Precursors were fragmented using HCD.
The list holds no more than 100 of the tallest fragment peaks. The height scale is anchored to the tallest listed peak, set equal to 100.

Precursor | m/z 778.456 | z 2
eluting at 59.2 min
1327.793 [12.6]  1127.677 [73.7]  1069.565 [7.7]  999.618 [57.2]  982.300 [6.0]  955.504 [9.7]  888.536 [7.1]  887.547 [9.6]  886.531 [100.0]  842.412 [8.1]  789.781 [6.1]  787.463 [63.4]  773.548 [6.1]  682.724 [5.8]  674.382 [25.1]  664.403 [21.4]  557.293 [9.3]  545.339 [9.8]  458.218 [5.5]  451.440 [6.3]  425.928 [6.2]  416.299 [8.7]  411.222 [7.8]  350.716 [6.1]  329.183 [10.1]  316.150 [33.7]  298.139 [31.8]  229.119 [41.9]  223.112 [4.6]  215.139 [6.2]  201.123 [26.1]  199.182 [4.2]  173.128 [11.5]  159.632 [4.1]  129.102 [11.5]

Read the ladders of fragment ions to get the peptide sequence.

Precursor (2+) at m/z 778.456: neutral mass 1554.897 Da.

y series, read from the C-terminus, starting from water plus a proton (19.018):
y 416.299: +397.281 = residues not identified by this step
y 545.339: +129.040 = E
y 674.382: +129.043 = E
y 787.463: +113.081 = L/I
y 886.531: +99.068 = V
y 999.618: +113.087 = L/I
y 1127.677: +128.059 = Q
y 1327.793: +200.116 = perhaps L/I + S, or T + V (order unknown)
Taking the last y ion from MH+ leaves 228.11 = perhaps D + L/I, or E + V, or M + P (order unknown)

Series: b; read from: N-terminus; start: a proton (1.007):
b2 229.119: +228.112 = perhaps D + L/I, or E + V, or M + P (order unknown)
b3 316.150: +87.031 = S
b5 557.293: +241.143 = perhaps L/I + Q (order unknown)

The complement of y 1127.677 lies 113.09 from b 316.150: L/I

Sequence with mass gaps: [228.112 Da]SLQLVLEE[397.281 Da]. Any L could be I.

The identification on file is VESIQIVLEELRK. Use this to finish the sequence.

VE accounts for the 228.112 gap (calc. 228.111).
LRK accounts for the 397.281 gap (calc. 397.280).
The whole peptide comes to 1554.898 Da, against 1554.897 measured.

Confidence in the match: firm
Peak identities: 129.102 (y(1)-H2O), 201.123 (a(2)), 229.119 (b(2)), 298.139 (b(3)-H2O), 316.150 (b(3)), 329.183 (internal-SIQ), 411.222 (b(4)-H2O), 416.299 (y(3)), 545.339 (y(4)), 557.293 (b(5)), 664.403 (y(11)^2), 674.382 (y(5)), 787.463 (y(6)), 886.531 (y(7)), 999.618 (y(8)), 1127.677 (y(9)), 1327.793 (y(11))